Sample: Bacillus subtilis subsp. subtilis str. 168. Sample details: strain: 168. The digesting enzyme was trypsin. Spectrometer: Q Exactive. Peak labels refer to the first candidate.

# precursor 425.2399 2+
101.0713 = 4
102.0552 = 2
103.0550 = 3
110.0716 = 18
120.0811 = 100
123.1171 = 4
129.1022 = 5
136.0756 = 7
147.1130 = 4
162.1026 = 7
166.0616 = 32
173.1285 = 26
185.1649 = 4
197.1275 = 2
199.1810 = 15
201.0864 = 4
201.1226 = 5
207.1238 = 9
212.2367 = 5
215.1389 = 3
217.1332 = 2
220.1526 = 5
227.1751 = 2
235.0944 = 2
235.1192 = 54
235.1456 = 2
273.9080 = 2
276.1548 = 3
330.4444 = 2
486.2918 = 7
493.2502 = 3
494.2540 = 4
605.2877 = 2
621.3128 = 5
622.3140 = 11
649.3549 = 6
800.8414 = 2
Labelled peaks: no assignments
First choice: no peptide assigned
Measured neutral mass: 848.465 Da